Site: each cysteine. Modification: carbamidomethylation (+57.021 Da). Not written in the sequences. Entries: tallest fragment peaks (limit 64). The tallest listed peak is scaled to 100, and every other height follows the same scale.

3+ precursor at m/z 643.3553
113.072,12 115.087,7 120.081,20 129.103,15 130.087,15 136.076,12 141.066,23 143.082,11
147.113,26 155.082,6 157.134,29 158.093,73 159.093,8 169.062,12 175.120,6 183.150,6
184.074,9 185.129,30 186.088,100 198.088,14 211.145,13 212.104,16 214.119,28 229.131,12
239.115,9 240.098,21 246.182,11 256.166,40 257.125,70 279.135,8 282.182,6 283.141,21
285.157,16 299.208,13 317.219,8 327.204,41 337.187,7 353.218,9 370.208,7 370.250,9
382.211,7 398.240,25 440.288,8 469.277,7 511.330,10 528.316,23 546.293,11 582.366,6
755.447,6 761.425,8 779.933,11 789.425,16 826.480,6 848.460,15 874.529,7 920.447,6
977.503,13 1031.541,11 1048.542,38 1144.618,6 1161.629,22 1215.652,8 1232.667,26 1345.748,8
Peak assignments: 147.113 [y1 +K]; 246.182 [y2 +V]; 317.219 [y3 +A]; 528.316 [y5 +PN]; 755.447 [y7 +IN]; 826.480 [y8 +A]; 977.503 [y9 +E[Cation:Na]]; 1048.542 [y10 +A]; 1161.629 [y11 +I]; 1232.667 [y12 +A]; 1345.748 [y13 +L]; 779.933 [y16(2+) +AAA]; 186.088 [b2 +NA]; 257.125 [b3 +A]; 370.208 [b4 +I]; 129.103 [y1-18]; 130.087 [y1-17]; 299.208 [y3-18]; 169.062 [b2-17]; 239.115 [b3-18]; 240.098 [b3-17]; 158.093 [a2]; 229.131 [a3]; 115.087 [internal AA-28]; 143.082 [internal AA]; 157.134 [internal AI-28]; 185.129 [internal AI]; 212.104 [internal NP]; 214.119 [internal AAA]; 256.166 [internal AAI]; 283.141 [internal PNA]; 285.157 [internal NAV]; 327.204 [internal AAIA]; 382.211 [internal PNAV]
Ranked matches:
  NAAIAAALAIAEAINPNAVK + a sodium ion in place of a proton (+21.982 Da) (site open), probability 90%
Precursor neutral mass: 1927.044 Da

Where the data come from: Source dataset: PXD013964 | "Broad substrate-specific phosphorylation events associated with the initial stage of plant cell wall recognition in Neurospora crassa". In terms of species, the sample is from Neurospora crassa. Conditions of this sample: strain: FGSC 2489; genotype: wild type; medium: Vogel's salts, pre-grown on 2% sucrose; treatment: cellobiose; dose: 0.5%; time: 2 minute. The protein sample was treated with trypsin for digestion. Spectra were acquired on Q Exactive.